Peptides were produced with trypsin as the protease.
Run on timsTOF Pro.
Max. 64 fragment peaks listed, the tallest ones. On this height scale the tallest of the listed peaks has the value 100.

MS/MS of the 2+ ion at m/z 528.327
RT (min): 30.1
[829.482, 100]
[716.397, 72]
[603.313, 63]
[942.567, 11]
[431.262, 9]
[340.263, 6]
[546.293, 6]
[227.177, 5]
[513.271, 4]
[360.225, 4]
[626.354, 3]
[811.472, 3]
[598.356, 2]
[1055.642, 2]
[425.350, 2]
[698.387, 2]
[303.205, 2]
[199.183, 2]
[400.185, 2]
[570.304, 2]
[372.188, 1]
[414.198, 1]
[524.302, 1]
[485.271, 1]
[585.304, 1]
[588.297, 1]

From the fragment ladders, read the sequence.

Since the precursor at m/z 528.327 has charge 2+, its neutral mass is 1054.639 Da.

y series, C-terminal residue first, counted from water plus a proton (19.018):
y ion 303.205: +284.187 = a gap that may be K + R (this step gives no order)
y ion 360.225: +57.020 = G
y ion 431.262: +71.037 = A
y ion 546.293: +115.031 = D
y ion 603.313: +57.020 = G
y ion 716.397: +113.084 = L/I
y ion 829.482: +113.085 = L/I
y ion 942.567: +113.085 = L/I
Whole peptide (MH+) minus the last y ion: 113.08 = L/I

Starting from a proton (1.007), the b series reads from the N-terminus:
b2 227.177: +226.170 = maybe L/I + L/I
b3 340.263: +113.086 = L/I

From these steps alone: LLLLGDAG<284.187>. Any L could be I.

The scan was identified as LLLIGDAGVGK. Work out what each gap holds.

284.187 = VGK (calculated 284.185)
Calculated mass 1054.639 Da; observed 1054.639 Da.

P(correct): 99%
Peak assignments:
a2: 199.183
b2: 227.177
y3: 303.205
b3: 340.263
y4: 360.225
y5: 431.262
y6: 546.293
y7-H2O: 585.304
y7: 603.313
y8-H2O: 698.387
y8: 716.397
y9-H2O: 811.472
y9: 829.482
y10: 942.567